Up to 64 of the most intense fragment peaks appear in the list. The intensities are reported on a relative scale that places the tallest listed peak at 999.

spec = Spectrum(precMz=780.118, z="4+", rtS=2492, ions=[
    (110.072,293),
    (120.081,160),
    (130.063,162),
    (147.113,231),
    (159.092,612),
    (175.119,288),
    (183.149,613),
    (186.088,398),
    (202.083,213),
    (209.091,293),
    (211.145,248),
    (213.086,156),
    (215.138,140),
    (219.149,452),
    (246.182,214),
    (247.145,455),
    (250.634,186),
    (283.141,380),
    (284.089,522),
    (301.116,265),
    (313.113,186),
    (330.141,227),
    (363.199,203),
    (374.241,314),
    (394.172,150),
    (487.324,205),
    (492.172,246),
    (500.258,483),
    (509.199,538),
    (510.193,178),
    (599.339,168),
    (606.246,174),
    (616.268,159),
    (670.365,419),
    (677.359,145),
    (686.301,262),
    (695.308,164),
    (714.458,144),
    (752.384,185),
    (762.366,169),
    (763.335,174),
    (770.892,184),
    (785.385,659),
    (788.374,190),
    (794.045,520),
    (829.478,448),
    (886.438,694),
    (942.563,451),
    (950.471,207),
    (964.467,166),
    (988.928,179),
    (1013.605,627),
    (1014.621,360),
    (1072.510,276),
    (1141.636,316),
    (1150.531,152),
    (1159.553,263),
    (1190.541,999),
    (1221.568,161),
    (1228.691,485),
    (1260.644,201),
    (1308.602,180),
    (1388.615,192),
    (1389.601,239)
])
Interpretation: EPGQDPLPSWRPQPDGEASWTDAVHSTR at M+1 [uncertain, 40%]
Neutral mass: 3116.443 Da (M+1 peak)
Ions assigned:
110.072	immonium H
159.092	immonium W
175.119	y1
209.091	b2-18
250.634	y4(2+)
283.141	int PGQ
301.116	int GQD
363.199	y3
394.172	b4-18
500.258	y4
509.199	b5-18
606.246	b6-18
670.365	y6
752.384	int PSWRPQ
785.385	y7
794.045	y21(3+)
886.438	y8
1072.510	y9
1159.553	y10
1190.541	y21(2+)

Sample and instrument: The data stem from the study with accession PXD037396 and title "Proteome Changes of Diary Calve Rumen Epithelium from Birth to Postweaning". Species: Bos taurus. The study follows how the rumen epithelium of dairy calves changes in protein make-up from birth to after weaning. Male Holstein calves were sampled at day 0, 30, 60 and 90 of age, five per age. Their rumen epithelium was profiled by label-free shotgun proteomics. Recorded for this sample: strain: Holstein; material: rumen epithelium. Digestion protease: trypsin. The mass spectrometer used was Q Exactive HF, with HCD as the fragmentation method.